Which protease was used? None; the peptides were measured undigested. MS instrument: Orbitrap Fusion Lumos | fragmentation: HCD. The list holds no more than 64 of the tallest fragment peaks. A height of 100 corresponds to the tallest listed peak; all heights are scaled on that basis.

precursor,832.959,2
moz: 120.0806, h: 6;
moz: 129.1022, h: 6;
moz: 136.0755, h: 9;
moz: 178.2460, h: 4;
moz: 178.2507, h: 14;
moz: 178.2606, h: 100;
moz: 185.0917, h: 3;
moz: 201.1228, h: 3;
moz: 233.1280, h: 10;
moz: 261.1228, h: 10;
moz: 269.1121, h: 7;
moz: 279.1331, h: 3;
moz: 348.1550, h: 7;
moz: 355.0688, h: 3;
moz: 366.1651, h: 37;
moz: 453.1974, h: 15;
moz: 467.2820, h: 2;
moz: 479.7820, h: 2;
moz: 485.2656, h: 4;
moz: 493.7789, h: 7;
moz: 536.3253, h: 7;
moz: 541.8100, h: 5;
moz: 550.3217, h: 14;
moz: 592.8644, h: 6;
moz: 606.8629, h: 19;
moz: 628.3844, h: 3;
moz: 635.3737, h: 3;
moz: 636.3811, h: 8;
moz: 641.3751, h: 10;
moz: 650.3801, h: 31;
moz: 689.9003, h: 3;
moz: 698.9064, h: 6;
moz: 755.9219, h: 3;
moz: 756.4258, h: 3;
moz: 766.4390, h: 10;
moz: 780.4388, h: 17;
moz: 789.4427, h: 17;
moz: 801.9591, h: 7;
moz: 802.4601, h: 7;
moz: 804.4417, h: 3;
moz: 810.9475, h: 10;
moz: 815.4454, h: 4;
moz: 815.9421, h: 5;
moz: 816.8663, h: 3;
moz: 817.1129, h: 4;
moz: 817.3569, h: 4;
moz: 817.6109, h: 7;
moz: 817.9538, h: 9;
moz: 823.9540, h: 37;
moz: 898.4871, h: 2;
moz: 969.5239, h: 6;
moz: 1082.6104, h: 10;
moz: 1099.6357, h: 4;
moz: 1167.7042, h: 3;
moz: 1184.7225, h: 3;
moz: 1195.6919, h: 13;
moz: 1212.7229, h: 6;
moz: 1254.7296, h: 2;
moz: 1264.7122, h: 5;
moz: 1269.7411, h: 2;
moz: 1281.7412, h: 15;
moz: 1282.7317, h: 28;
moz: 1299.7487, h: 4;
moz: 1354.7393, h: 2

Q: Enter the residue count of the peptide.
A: It contains 15 residues.

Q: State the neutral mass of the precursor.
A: M = (m/z − 1.00728) × 2 = 1663.903 Da.

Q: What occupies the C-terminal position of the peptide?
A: Serine, written S.

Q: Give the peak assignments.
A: 366.1651: y3; 823.9540: parent-H2O++; 650.3801: b12++; 1282.7317: b12-NH3; 606.8629: b11++; 780.4388: b14++; 453.1974: y4; 1281.7412: b12-H2O; 550.3217: b10++; 1195.6919: b11-NH3; 261.1228: PY internal; 233.1280: PY-CO internal; 1082.6104: b10-NH3; 641.3751: b12-H2O++; 136.0755: imm. Y; 348.1550: y3-H2O; 493.7789: b9++; 269.1121: y2; 969.5239: b9-NH3; 1212.7229: b11; 698.9064: b13++; 541.8100: b10-NH3++; 1299.7487: b12; 485.2656: b9-NH3++; 1099.6357: b10; 756.4258: y13++ iso1; 689.9003: b13-H2O++; 804.4417: y14++; 755.9219: y13++; 1184.7225: a11; 185.0917: SP internal; 201.1228: LS internal; 1354.7393: y12; 467.2820: b4; 898.4871: b8-NH3

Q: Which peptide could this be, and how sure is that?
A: {"GPRRYTIAALLSPYS": "confident"}

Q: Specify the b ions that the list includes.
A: b4, b9, b10, b11, b12, b13 and b14.

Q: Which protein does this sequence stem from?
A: Transthyretin (TTR, P02766), residues 121 to 135.

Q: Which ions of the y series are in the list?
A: y2, y3, y4, y12, y13 and y14.

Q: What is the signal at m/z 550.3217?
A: At m/z 550.3217 the ion is b10++, which denotes the first 10 residues (GPRRYTIAAL), charge 2+.